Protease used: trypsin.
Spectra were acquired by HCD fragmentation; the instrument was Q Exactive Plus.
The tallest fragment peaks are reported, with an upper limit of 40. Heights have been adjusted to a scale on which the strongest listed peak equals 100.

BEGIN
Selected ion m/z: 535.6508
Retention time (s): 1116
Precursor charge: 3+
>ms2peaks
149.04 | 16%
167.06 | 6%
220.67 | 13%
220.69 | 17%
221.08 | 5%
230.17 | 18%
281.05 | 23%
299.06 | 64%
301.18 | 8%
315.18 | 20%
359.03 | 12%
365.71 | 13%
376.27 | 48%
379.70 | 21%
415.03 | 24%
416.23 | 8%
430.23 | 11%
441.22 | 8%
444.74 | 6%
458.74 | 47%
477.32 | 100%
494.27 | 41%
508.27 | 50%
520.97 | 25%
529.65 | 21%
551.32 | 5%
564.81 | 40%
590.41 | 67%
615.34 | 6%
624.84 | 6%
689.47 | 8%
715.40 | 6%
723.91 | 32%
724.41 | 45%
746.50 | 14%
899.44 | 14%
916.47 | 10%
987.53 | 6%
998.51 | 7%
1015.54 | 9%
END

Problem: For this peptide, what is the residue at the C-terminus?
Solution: K = lysine.

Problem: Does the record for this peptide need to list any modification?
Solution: Modified: yes (a TMT 6/10/11-plex tag on the N-terminus and a TMT 6/10/11-plex tag on K10).

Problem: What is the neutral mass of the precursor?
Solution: Subtract 1.00728 from the m/z and multiply the result by 3: 1603.931 Da.

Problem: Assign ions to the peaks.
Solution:
ion	m/z
y1 +K[TMT6plex]	376.27
y2 +T	477.32
y3 +L	590.41
y4 +V	689.47
y5 +G	746.50
b3++ +[TMT6plex]-RNE	315.18
b4++ +E	379.70
b5++ +T	430.23
b6 +G	916.47
b6++	458.74
b7 +V	1015.54
b7++	508.27
b8++ +L	564.81
b9++ +T	615.34
b6-NH3	899.44
b7-NH3	998.51
a7	987.53
prec-H2O+++	529.65
whole tag	230.17

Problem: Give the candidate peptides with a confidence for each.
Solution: [TMT6plex]-RNEETGVLTK[TMT6plex] (confidence 99%)